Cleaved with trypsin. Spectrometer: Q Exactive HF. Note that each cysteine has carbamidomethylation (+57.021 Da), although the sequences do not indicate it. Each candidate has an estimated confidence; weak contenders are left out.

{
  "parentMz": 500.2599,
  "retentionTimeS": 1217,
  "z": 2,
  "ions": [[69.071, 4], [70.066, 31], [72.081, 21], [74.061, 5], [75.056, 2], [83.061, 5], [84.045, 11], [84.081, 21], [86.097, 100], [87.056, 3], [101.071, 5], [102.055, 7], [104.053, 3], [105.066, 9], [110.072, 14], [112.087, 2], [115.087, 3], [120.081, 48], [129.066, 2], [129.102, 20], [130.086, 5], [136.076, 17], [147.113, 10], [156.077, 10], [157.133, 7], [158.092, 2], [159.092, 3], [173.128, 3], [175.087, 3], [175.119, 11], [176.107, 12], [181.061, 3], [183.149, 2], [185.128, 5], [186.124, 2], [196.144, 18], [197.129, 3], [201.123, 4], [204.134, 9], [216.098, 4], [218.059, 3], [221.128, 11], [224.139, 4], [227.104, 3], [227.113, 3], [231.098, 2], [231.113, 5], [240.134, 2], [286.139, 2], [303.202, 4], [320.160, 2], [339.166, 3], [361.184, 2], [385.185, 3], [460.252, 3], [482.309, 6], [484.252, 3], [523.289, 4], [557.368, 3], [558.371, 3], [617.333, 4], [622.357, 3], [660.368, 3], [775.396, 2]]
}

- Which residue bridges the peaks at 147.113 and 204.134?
  Gap: 57.021 | Match: glycine (G) | Residue mass: 57.021

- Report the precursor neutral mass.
  Take the m/z, subtract 1.00728, multiply what remains by 2, and you get 998.505 Da.

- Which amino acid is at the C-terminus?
  It is lysine (K).

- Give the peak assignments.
  m/z 147.113: y1 +K
m/z 204.134: y2 +G
m/z 303.202: y3 +V
m/z 523.289: y5 +GY
m/z 622.357: y6 +V
m/z 129.102: y1-H2O
m/z 130.086: y1-NH3
m/z 186.124: y2-H2O
m/z 231.113: b2-H2O
m/z 221.128: a2
m/z 286.139: internal-EVG
m/z 320.160: internal-VGY
m/z 72.081: immonium V
m/z 74.061: immonium T
m/z 84.045: immonium E-H2O
m/z 84.081: immonium K-NH3
m/z 102.055: immonium E
m/z 120.081: immonium F
m/z 136.076: immonium Y

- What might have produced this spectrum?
  FTEVGYVGK
Conf.: firm, 99%

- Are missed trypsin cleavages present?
  No, none.

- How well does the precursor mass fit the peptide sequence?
  Since the calculated m/z is 500.2609, the error works out to -2.0 ppm.

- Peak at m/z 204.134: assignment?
  Peak at m/z 204.134, assigned y2: the last 2 residues (GK), charge 1+.

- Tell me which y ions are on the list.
  y1, y2, y3, y5 and y6.